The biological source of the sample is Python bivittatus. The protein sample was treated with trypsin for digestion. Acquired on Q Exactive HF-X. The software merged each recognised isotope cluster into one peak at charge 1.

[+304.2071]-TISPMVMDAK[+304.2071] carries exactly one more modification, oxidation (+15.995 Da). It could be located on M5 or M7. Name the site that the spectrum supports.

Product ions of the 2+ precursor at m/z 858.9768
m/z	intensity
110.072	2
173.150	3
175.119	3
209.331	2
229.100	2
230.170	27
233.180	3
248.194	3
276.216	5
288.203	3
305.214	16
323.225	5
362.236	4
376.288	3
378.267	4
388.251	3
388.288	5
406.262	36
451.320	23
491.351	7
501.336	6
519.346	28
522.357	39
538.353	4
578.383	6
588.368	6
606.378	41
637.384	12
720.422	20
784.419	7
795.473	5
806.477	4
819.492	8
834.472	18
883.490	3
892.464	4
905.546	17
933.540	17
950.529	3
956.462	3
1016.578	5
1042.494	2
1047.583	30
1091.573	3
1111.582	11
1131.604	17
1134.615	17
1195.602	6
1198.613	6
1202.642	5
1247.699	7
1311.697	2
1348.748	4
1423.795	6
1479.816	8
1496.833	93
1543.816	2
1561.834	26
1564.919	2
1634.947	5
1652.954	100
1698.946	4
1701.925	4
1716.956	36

The site that agrees with y(4) at 784.419, b(5) at 834.472 and b(6) at 933.540 is M7 and not M5. Localized to M7: [+304.2071]-TISPMVM[+15.9949]DAK[+304.2071].

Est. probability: 99%
Matched peaks: 305.214 [intact tag], 378.267 [a(1)], 406.262 [b(1)], 451.320 [y(1)], 491.351 [a(2)], 501.336 [b(2)-H2O], 519.346 [b(2)], 522.357 [y(2)], 578.383 [a(3)], 588.368 [b(3)-H2O], 606.378 [b(3)], 637.384 [y(3)], 720.422 [y(4)-CH4SO], 784.419 [y(4)], 806.477 [a(5)], 819.492 [y(5)-CH4SO], 834.472 [b(5)], 883.490 [y(5)], 905.546 [a(6)], 933.540 [b(6)], 950.529 [y(6)-CH4SO], 1016.578 [b(7)-CH4SO], 1047.583 [y(7)-CH4SO], 1111.582 [y(7)], 1131.604 [b(8)-CH4SO], 1134.615 [y(8)-CH4SO], 1195.602 [b(8)], 1198.613 [y(8)], 1202.642 [b(9)-CH4SO], 1247.699 [y(9)-CH4SO], 1311.697 [y(9)], 1716.956 [precursor]